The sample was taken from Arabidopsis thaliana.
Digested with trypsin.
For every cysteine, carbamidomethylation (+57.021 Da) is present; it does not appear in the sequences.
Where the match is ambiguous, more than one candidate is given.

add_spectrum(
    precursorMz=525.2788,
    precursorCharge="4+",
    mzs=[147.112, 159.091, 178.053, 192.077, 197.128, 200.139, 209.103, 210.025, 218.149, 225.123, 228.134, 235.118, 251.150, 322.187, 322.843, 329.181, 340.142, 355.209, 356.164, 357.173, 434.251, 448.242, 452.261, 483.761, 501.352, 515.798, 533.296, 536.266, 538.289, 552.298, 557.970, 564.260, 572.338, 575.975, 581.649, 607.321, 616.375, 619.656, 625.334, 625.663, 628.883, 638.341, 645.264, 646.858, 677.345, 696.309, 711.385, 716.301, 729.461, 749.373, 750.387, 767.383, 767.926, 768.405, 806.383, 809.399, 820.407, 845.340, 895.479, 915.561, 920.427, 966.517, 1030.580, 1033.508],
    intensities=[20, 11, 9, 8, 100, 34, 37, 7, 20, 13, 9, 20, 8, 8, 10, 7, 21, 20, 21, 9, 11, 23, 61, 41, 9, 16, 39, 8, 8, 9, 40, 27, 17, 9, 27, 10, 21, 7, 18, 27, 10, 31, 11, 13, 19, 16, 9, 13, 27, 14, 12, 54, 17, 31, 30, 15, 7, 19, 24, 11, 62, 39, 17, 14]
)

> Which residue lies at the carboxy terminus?
Lysine (K).

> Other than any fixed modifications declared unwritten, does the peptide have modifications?
Yes: cyclisation to pyroglutamate on the N-terminus.

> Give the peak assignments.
{"y1": 147.112, "y2": 218.149, "y3": 355.209, "y4": 452.261, "y5": 638.341, "y6": 767.383, "y7": 895.479, "y7^2": 448.242, "y8": 966.517, "y8^2": 483.761, "y8^3": 322.843, "y9^2": 533.296, "y11^2": 646.858, "y12^2": 711.385, "y13^2": 767.926, "y14^3": 557.970, "y15^3": 581.649, "y16^3": 625.334, "b2": 225.123, "b3": 356.164, "b5": 564.260, "b6": 677.345, "b7": 806.383, "b8": 920.427, "b9": 1033.508, "y2-H2O": 200.139, "y4-H2O": 434.251, "y6-H2O": 749.373, "a2": 197.128, "a5": 536.266, "int. AH": 209.103, "int. NL": 228.134, "int. PH": 235.118, "int. HL": 251.150, "int. AHL": 322.187, "int. AKE": 329.181, "int. MAH": 340.142, "immonium W": 159.091, "y16^3 M+1": 625.663}

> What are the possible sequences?
(-17.03)-QLMAHLENLVAKEWPHAK, 0.99

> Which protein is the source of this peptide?
UTP:RNA uridylyltransferase 1 (URT1, O64642), residues 457 to 474; number of other genes with the same peptide: 3.

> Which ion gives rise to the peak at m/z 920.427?
The identity of the m/z 920.427 peak is b8: the first 8 residues (QLMAHLEN), charge 1+.

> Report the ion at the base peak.
m/z 197.128 is due to a2, that is, the first 2 residues (QL), charge 1+, minus CO.